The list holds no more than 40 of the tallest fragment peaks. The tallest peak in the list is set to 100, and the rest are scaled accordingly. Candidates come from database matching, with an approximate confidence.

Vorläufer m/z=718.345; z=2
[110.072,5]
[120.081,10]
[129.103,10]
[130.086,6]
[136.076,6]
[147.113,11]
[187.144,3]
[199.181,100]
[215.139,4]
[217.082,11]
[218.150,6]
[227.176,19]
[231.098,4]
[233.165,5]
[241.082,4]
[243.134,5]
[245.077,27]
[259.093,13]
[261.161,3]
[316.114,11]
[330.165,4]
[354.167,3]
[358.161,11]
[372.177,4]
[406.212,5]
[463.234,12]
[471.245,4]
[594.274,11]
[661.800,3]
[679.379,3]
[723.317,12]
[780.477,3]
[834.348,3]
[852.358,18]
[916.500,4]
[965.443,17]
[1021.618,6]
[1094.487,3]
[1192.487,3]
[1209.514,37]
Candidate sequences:
  LIN[Deamidated]EIEEMGGMAK	almost certain, 99%
Modified residues: deamidation on N3; Molecular formula: C60H102N14O22S2; Monoisotopic mass: 1434.6735 Da; Intensity explained: 85%; Bond coverage: 11 of 12; From protein: Methylmalonyl-CoA mutase, mitochondrial (MMUT, P22033); Location: 445-457; Organism: Homo sapiens; Order not shown by the fragments: G10-M11
Marked peaks: y1 (147.113), y2 (218.150), y4 (406.212), y5 (463.234), y6 (594.274), y7 (723.317), y8 (852.358), y9 (965.443), y10 (1094.487), y11 (1209.514), y12 2+ (661.800), b2 (227.176), b4 (471.245), y1-H2O (129.103), y1-NH3 (130.086), y8-H2O (834.348), y11-NH3 (1192.487), a2 (199.181), int(EI-CO) (215.139), int(N[Deamidated]E-CO) (217.082), int(EE-CO) (231.098), int(EE-H2O) (241.082), int(EI) (243.134), int(N[Deamidated]E) (245.077), int(EE) (259.093), int(EIE-H2O) (354.167), int(IN[Deamidated]E) (358.161), int(EIE) (372.177)

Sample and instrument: Species: Homo sapiens. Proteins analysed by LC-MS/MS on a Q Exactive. Conditions of this sample: method: Q Exactive, LC-MS/MS. Proteolytic enzyme: trypsin. Fragment ions were generated by HCD.